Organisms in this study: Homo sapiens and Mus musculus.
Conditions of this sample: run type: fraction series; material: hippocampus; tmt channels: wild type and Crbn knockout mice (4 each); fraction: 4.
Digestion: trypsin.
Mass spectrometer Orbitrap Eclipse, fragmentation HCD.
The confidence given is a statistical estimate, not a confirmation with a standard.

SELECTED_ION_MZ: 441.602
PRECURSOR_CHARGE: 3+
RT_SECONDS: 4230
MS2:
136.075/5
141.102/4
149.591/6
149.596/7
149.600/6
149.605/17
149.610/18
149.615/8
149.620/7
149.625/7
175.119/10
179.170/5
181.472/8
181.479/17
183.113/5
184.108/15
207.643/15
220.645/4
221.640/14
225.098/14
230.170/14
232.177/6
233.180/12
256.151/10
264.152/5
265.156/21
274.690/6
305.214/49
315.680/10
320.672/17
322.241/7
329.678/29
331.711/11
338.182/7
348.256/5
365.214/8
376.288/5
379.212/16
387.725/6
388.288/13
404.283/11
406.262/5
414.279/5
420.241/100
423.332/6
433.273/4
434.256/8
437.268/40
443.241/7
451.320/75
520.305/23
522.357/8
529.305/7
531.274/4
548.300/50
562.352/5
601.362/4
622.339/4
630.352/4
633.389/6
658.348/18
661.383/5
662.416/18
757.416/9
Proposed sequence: [+304.2071]-VGEANPK[+304.2071] 80%
Neutral mass: 1321.784 Da
Peak assignments: 451.320 is y(1); 274.690 is y(2) 2+; 662.416 is y(3); 331.711 is y(3) 2+; 404.283 is b(1); 661.383 is b(4); 757.416 is b(5)-H2O; 376.288 is a(1); 562.352 is a(3); 633.389 is a(4); 305.214 is intact tag